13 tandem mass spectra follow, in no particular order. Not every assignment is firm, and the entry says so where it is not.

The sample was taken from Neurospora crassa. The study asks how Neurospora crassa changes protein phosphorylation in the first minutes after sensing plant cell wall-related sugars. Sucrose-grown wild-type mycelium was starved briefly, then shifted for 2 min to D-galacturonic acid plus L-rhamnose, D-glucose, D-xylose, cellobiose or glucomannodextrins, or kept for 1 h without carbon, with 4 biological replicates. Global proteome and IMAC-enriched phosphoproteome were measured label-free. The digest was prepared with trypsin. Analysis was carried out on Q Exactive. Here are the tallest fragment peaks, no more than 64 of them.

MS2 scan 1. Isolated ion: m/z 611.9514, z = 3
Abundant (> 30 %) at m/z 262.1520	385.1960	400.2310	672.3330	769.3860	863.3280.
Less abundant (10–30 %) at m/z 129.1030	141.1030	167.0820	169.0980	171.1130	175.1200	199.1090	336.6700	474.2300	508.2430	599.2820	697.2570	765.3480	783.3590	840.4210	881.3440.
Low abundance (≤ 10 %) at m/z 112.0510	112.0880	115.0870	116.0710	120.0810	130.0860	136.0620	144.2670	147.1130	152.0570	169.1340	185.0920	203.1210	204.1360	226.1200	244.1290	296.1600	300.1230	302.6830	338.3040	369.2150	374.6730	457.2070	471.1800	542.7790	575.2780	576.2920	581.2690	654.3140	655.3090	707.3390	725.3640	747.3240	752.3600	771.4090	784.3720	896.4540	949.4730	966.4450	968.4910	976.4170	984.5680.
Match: KDS[Phospho]TGGAPSIAPPTPDSR
Certainty: probable, 95%
Precursor mass error: +1.0 ppm
From protein: Calcium-transporting ATPase (nca-2, Q1K6I5)
Ions assigned: {"imm(R-NH3)": 112.0880, "internal AP-CO": 141.1030, "internal PS-H2O": 167.0820, "internal AP": 169.0980, "internal PT-CO": 171.1130, "y1": 175.1200, "internal PS": 185.0920, "internal PT": 199.1090, "b2-H2O": 226.1200, "b2": 244.1290, "y2": 262.1520, "internal PPT": 296.1600, "y6^2": 336.6700, "internal APSI": 369.2150, "y7^2": 385.1960, "y4-NH3": 457.2070, "y4": 474.2300, "internal PPTPD": 508.2430, "y5": 575.2780, "b7-H3PO4": 599.2820, "y6-H2O": 654.3140, "y6-NH3": 655.3090, "y6": 672.3330, "b7": 697.2570, "y7-NH3": 752.3600, "y7": 769.3860, "b9-H3PO4": 783.3590, "y8": 840.4210, "b9-H2O": 863.3280, "b9": 881.3440, "b10-H3PO4": 896.4540, "b10-H2O": 976.4170}

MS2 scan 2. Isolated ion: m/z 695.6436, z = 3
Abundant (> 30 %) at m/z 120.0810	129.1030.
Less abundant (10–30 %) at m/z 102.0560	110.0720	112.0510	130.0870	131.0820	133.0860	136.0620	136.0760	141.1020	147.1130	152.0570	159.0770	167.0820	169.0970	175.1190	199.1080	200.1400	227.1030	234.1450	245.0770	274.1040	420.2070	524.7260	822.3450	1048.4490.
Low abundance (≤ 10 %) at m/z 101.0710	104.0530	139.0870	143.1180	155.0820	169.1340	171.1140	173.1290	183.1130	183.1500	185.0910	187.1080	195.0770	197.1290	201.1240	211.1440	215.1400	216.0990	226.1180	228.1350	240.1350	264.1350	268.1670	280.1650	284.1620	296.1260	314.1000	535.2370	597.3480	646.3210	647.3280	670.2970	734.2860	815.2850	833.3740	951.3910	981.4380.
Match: SADESVSLTFPEGTEDADSK
Certainty: probable, 90%
Precursor mass error: +1.0 ppm
From protein: Elongation factor Tu (NCU03737, Q1K7X3)
Ions assigned: {"imm(E)": 102.0560, "imm(F)": 120.0810, "y1-H2O": 129.1030, "y1-NH3": 130.0870, "a2": 131.0820, "y1": 147.1130, "b2": 159.0770, "y2": 234.1450, "b3": 274.1040, "y4": 420.2070, "y10^2": 524.7260, "y5": 535.2370, "y8": 822.3450, "y16-NH3^2": 833.3740, "y9": 951.3910, "y10": 1048.4490}

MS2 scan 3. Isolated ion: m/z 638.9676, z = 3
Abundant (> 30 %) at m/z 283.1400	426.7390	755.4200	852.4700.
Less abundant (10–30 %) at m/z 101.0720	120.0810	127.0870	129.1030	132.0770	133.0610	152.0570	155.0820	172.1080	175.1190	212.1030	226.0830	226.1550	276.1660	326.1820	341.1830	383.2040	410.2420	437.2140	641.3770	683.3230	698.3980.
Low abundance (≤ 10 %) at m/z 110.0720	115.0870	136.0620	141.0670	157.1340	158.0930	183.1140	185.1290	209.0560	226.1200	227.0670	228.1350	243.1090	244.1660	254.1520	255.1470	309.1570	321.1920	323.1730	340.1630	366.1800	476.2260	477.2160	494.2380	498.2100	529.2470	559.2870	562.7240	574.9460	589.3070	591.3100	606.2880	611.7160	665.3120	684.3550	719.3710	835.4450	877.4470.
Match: AS[Phospho]LSMGPGPGQPGGPQQIR
Certainty: favoured, 70%
Close rivals: ASLS[Phospho]MGPGPGQPGGPQQIR (outside chance, 25%)
From protein: Fungal specific transcription factor (col-26, Q1K639)
Ions assigned for the leading candidate: {"imm(Q)": 101.0720, "b2-H3PO4": 141.0670, "y1-NH3": 158.0930, "y1": 175.1190, "internal GPG": 212.1030, "b3-H3PO4": 254.1520, "internal PGQ": 283.1400, "internal GPGP": 309.1570, "y5^2": 321.1920, "internal GPGQ": 340.1630, "b4-H3PO4": 341.1830, "y8^2": 426.7390, "internal PGPGQ": 437.2140, "internal PGQPGG": 494.2380, "b6-H3PO4": 529.2470, "y5": 641.3770, "b8-H3PO4": 683.3230, "y6": 698.3980, "y7": 755.4200, "y8-NH3": 835.4450, "y8": 852.4700}

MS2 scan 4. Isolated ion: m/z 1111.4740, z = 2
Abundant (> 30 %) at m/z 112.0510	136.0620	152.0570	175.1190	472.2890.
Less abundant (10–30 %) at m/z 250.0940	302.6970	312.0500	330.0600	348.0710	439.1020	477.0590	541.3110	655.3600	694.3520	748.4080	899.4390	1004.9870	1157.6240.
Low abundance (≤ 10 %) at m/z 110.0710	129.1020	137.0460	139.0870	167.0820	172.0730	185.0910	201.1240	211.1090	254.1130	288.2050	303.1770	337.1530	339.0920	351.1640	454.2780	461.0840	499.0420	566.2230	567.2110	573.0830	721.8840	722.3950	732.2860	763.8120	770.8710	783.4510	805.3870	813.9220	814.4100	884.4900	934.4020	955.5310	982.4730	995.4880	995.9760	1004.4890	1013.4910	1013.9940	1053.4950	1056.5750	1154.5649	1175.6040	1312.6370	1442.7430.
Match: EVGNDS[Phospho]PSTTTATKNS[Phospho]PSLR
Certainty: secure, 99%
Precursor mass error: +1.5 ppm
From protein: White collar 1 protein (wc-1, Q01371)
Ions assigned: {"y1": 175.1190, "a2": 201.1240, "b2-H2O": 211.1090, "y2": 288.2050, "y4-H2O": 454.2780, "y4": 472.2890, "y5-H3PO4": 541.3110, "y6-H3PO4": 655.3600, "y14-H3PO4^2": 721.8840, "y14^2": 770.8710, "y7-H3PO4": 783.4510, "y15-H3PO4^2": 805.3870, "y8-H3PO4": 884.4900, "y9-H3PO4": 955.5310, "y8": 982.4730, "y9": 1053.4950, "y10-H3PO4": 1056.5750, "y10": 1154.5649, "y11-H3PO4": 1157.6240, "y14-H3PO4": 1442.7430}

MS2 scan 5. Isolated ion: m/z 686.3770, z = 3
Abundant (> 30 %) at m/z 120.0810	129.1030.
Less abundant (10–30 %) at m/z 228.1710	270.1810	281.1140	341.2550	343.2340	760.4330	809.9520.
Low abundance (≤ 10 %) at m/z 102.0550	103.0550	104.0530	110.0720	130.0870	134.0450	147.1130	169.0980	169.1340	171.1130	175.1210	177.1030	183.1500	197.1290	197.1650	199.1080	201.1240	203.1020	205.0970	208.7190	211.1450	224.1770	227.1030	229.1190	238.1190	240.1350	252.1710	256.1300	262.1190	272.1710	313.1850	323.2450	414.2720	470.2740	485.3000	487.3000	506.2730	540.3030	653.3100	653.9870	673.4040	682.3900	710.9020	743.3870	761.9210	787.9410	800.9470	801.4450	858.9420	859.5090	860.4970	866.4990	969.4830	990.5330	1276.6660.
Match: VKIPTGPAATSRPVS[Phospho]TAPVK
Certainty: outside chance, 35%
Close rivals: VKIPTGPAATS[Phospho]RPVSTAPVK (outside chance, 25%); VKIPTGPAATSRPVST[Phospho]APVK (outside chance, 20%); VKIPTGPAAT[Phospho]SRPVSTAPVK (outside chance, 10%)
From protein: GYF domain-containing protein (NCU09657, Q7S266)
Ions assigned for the leading candidate: {"y1-H2O": 129.1030, "y1-NH3": 130.0870, "y1": 147.1130, "b2-NH3": 211.1450, "b2": 228.1710, "internal PTG-H2O": 238.1190, "internal PAA": 240.1350, "internal PTG": 256.1300, "b5^2": 270.1810, "b3-H2O": 323.2450, "b3": 341.2550, "y3": 343.2340, "y4": 414.2720, "y14-H3PO4^2": 682.3900, "y15-H3PO4^2": 710.9020, "y17-H3PO4^2": 809.9520, "y17^2": 858.9420, "y18-H3PO4^2": 866.4990}

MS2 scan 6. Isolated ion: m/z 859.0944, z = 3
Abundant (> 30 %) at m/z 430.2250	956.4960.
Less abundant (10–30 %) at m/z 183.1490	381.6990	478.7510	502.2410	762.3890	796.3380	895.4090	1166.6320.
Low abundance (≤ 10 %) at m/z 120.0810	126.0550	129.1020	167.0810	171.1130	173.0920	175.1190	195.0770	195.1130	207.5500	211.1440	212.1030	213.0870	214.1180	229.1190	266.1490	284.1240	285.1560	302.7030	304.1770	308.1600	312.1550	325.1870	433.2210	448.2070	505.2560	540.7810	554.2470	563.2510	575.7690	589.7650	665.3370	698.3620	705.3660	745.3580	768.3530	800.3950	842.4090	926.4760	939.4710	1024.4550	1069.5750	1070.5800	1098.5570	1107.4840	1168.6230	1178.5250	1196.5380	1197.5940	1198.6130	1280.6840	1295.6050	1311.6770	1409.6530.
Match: RFES[Phospho]PVVETAVNPLPPPSANAFR
Certainty: secure, 99%
Precursor mass error: -0.7 ppm
From protein: Uncharacterized protein (NCU07238, Q7RWA8)
Ions assigned: {"imm(F)": 120.0810, "internal AV": 171.1130, "internal TA": 173.0920, "y1": 175.1190, "internal PL-CO": 183.1490, "internal PP": 195.1130, "internal PL": 211.1440, "internal NP": 212.1030, "internal VN": 214.1180, "internal VE": 229.1190, "internal AVN": 285.1560, "b2": 304.1770, "internal NPL": 325.1870, "y7^2": 381.6990, "y8^2": 430.2250, "b3": 433.2210, "b7^2": 448.2070, "y9^2": 478.7510, "b4-H3PO4": 502.2410, "b9-H2O^2": 554.2470, "b9^2": 563.2510, "b10-H2O^2": 589.7650, "y6": 665.3370, "b6-H3PO4": 698.3620, "y7-NH3": 745.3580, "y7": 762.3890, "b6": 796.3380, "y8-NH3": 842.4090, "b7": 895.4090, "b8-H3PO4": 926.4760, "y9-NH3": 939.4710, "y9": 956.4960, "b8": 1024.4550, "y10": 1069.5750, "y10 13C": 1070.5800, "b10-H3PO4": 1098.5570, "b9-H2O": 1107.4840, "y11": 1166.6320, "b10-H2O": 1178.5250, "b10": 1196.5380, "y12": 1280.6840, "b11": 1295.6050, "b12-H3PO4": 1311.6770, "b12": 1409.6530}

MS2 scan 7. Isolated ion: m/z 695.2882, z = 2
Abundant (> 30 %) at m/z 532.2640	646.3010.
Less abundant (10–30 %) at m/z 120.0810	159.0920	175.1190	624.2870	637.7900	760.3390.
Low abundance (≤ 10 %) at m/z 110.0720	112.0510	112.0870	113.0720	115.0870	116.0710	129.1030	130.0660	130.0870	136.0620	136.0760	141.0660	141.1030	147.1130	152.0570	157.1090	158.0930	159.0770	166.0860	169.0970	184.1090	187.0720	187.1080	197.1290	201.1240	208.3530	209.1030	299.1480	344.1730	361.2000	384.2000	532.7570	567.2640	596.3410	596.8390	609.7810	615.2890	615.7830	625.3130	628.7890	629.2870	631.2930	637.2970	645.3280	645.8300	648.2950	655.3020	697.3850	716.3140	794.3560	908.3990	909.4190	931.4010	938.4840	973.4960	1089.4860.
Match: TGS[Phospho]RNFDGNWR
Certainty: probable, 95%
Precursor mass error: -0.3 ppm
From protein: Cell wall biogenesis protein phosphatase Ssd1 (gul-1, Q1K842)
Ions assigned: {"imm(R-NH3)": 112.0870, "imm(F)": 120.0810, "b2-H2O": 141.0660, "y1-H2O": 157.1090, "y1-NH3": 158.0930, "b2": 159.0770, "imm(W)": 159.0920, "y1": 175.1190, "y2-NH3": 344.1730, "y2": 361.2000, "b4-H3PO4": 384.2000, "y4": 532.2640, "y8^2": 532.7570, "y9-H3PO4^2": 567.2640, "y5-H2O": 629.2870, "p-H3PO4^2": 646.3010, "b7-H3PO4": 760.3390, "y6": 794.3560, "y7": 908.3990, "b9-H3PO4": 931.4010}

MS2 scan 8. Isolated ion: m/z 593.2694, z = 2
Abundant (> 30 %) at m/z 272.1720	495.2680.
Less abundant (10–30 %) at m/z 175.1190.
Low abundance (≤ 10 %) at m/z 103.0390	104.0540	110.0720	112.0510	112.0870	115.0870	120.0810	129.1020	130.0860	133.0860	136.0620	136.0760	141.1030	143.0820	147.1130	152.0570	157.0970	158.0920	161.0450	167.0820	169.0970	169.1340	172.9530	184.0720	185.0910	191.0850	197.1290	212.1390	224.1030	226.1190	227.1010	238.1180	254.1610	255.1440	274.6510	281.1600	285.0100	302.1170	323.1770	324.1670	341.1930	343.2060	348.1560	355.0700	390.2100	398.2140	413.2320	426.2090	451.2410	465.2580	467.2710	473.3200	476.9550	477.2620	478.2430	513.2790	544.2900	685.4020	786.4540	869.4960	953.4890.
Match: S[Phospho]MTTPDGIKR
Certainty: uncertain, 55%
Close rivals: SMT[Phospho]TPDGIKR (outside chance, 30%)
From protein: Ubiquitin carboxyl-terminal hydrolase (NCU08378, V5IQ34)
Ions assigned for the leading candidate: {"imm(M)": 104.0540, "imm(R-NH3)": 112.0870, "y1-NH3": 158.0920, "y1": 175.1190, "b3-H3PO4": 302.1170, "y6^2": 343.2060, "y4": 473.3200, "p-H3PO4^2": 544.2900, "y6": 685.4020, "y7": 786.4540, "y8-H2O": 869.4960}

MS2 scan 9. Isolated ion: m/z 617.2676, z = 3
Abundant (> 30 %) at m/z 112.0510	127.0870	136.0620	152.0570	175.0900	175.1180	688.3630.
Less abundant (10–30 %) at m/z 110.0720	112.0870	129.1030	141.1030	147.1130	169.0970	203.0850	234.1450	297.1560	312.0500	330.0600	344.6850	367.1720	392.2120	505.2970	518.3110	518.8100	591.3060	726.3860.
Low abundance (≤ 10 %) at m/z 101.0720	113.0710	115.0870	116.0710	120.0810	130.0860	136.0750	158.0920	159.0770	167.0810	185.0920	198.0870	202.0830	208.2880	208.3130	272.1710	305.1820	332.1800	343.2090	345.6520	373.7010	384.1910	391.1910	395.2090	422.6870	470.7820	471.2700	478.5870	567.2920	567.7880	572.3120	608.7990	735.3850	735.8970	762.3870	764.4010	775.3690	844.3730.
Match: AMPS[Phospho]RSLS[Phospho]ATPAQSASK
Certainty: outside chance, 35%
Close rivals: AMPSRS[Phospho]LS[Phospho]ATPAQSASK (outside chance, 30%); AMPS[Phospho]RS[Phospho]LSATPAQSASK (outside chance, 15%); AMPSRSLS[Phospho]AT[Phospho]PAQSASK (outside chance, 15%)
From protein: Chromo domain-containing protein (NCU08362, V5IQU3)
Ions assigned for the leading candidate: {"imm(Q)": 101.0720, "imm(R-NH3)": 112.0870, "y1-H2O": 129.1030, "y1-NH3": 130.0860, "y1": 147.1130, "a2": 175.0900, "b2": 203.0850, "y2": 234.1450, "internal PAQ": 297.1560, "y3": 305.1820, "y7^2": 344.6850, "internal PAQS": 384.1910, "y4": 392.2120, "y8^2": 395.2090, "y6": 591.3060, "y7": 688.3630, "y15-H3PO4^2": 775.3690}

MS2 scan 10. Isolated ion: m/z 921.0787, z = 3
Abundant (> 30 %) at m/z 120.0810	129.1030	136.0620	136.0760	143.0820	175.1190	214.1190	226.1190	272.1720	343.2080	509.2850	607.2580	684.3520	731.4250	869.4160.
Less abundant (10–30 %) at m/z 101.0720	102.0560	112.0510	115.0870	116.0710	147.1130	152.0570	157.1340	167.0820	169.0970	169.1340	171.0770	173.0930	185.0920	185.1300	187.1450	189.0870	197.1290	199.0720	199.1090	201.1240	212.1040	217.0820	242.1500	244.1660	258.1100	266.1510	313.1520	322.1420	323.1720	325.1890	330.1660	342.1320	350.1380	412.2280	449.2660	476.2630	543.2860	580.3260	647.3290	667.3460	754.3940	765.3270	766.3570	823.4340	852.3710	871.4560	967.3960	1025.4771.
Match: AAALDTPQSESSTFSSTLDSSAPS[Phospho]PAR
Certainty: probable, 90%
Precursor mass error: +0.6 ppm
From protein: UV-damage endonuclease (mus-18, Q01408)
Ions assigned: {"imm(Q)": 101.0720, "imm(E)": 102.0560, "a2": 115.0870, "imm(F)": 120.0810, "b2": 143.0820, "internal AL-CO": 157.1340, "internal AP": 169.0970, "internal ST-H2O": 171.0770, "y1": 175.1190, "internal AL": 185.1300, "internal ST": 189.0870, "internal DT-H2O": 199.0720, "internal TP": 199.1090, "b3": 214.1190, "internal DT": 217.0820, "internal PQ": 226.1190, "internal PQS": 313.1520, "internal FSS": 322.1420, "internal LDT": 330.1660, "y3": 343.2080, "y4-H3PO4": 412.2280, "y5-H3PO4": 509.2850, "b6": 543.2860, "y6-H3PO4": 580.3260, "y5": 607.2580, "y7-H3PO4": 667.3460, "y8-H3PO4": 754.3940, "y7": 765.3270, "y8": 852.3710, "y9-H3PO4": 869.4160, "y9": 967.3960}

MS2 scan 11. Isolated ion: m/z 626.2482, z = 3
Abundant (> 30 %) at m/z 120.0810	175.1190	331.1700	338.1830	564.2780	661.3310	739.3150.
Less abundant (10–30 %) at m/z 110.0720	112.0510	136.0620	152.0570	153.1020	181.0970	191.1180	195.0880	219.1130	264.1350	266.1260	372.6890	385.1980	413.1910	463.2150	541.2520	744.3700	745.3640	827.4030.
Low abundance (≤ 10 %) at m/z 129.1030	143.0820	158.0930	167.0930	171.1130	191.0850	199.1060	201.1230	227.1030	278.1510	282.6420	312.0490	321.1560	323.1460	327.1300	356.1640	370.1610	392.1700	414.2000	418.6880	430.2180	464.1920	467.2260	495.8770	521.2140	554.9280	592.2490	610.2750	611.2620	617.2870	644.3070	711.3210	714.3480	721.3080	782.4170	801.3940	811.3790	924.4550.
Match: FAGHQS[Phospho]EPTT[Phospho]PPEYR
Certainty: probable, 95%
Precursor mass error: -0.1 ppm
From protein: PUM-HD domain-containing protein (NCU16560, V5IR29)
Ions assigned: {"imm(H)": 110.0720, "imm(F)": 120.0810, "y1-NH3": 158.0930, "internal GH-CO": 167.0930, "internal PT-CO": 171.1130, "y1": 175.1190, "internal PT-H2O": 181.0970, "a2": 191.1180, "internal GH": 195.0880, "internal PT": 199.1060, "b2": 219.1130, "internal EP": 227.1030, "internal HQ": 266.1260, "y4^2": 282.6420, "y2-NH3": 321.1560, "internal GHQ": 323.1460, "y5^2": 331.1700, "y2": 338.1830, "b7-H3PO4^2": 370.1610, "y6-H3PO4^2": 372.6890, "a4": 385.1980, "b4": 413.1910, "b8-H3PO4^2": 418.6880, "y3": 467.2260, "b5": 541.2520, "y4": 564.2780, "b6-H3PO4": 610.2750, "y5-NH3": 644.3070, "y5": 661.3310, "b7-H3PO4": 739.3150, "y6-H3PO4": 744.3700}

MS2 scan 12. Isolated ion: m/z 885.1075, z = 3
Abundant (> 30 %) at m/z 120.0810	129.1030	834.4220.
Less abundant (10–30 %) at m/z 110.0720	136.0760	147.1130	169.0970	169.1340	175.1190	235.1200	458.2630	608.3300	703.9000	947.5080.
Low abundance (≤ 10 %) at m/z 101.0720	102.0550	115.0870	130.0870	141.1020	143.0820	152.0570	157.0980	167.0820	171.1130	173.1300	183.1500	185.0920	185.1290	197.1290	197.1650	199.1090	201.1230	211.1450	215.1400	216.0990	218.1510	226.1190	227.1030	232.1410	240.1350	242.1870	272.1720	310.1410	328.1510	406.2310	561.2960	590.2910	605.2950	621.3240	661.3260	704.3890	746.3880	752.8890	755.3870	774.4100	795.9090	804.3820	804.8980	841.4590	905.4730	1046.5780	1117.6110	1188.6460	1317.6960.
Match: KLTDYKSS[Phospho]PHVEAAVIPETTSTAK
Certainty: favoured, 75%
Close rivals: KLTDYKS[Phospho]SPHVEAAVIPETTSTAK (outside chance, 25%)
From protein: 3-isopropylmalate dehydratase (leu-2, Q7RZ87)
Ions assigned for the leading candidate: {"imm(E)": 102.0550, "imm(H)": 110.0720, "y1-H2O": 129.1030, "y1-NH3": 130.0870, "imm(Y)": 136.0760, "y1": 147.1130, "y2-NH3": 201.1230, "y2": 218.1510, "b2": 242.1870, "internal PET-H2O": 310.1410, "internal PET": 328.1510, "y4": 406.2310, "b4": 458.2630, "y6": 608.3300, "b5": 621.3240, "b14-H3PO4^2": 755.3870, "b14^2": 804.3820, "y8": 834.4220, "b8-H3PO4": 905.4730, "y9": 947.5080, "y10": 1046.5780, "y11": 1117.6110, "y12": 1188.6460, "y13": 1317.6960}

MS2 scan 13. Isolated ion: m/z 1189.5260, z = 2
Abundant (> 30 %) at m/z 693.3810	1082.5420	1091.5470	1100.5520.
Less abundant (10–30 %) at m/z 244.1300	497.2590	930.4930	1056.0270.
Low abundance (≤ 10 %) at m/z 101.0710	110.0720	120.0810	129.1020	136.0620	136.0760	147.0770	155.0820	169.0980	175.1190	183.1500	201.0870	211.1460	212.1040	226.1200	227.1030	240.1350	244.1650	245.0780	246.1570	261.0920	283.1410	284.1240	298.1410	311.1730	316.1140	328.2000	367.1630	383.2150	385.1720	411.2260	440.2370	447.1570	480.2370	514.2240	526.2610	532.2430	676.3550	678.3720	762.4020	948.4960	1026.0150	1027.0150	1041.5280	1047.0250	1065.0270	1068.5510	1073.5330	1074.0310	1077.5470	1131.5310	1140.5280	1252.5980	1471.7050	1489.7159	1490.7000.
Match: ESVS[Phospho]FYNTVSRPAS[Phospho]PVGGHRA
Certainty: uncertain, 40%
Close rivals: ES[Phospho]VSFYNTVSRPAS[Phospho]PVGGHRA (outside chance, 20%); ESVSFYNTVS[Phospho]RPAS[Phospho]PVGGHRA (outside chance, 15%); ESVSFYNT[Phospho]VSRPAS[Phospho]PVGGHRA (outside chance, 10%); something else (outside chance, 15%)
From protein: Glutamate 5-kinase (pro-4, Q7RYM2)
Ions assigned for the leading candidate: {"imm(H)": 110.0720, "imm(F)": 120.0810, "imm(Y)": 136.0760, "y2": 246.1570, "b3-H2O": 298.1410, "internal PVGG": 311.1730, "y3": 383.2150, "b4-H3PO4": 385.1720, "y4": 440.2370, "y5-NH3": 480.2370, "y5": 497.2590, "b5-H3PO4": 532.2430, "y7-NH3": 676.3550, "y7": 693.3810, "y8-H3PO4": 762.4020, "y10-H3PO4": 930.4930, "p-H3PO4^2": 1140.5280, "b11-H3PO4": 1252.5980}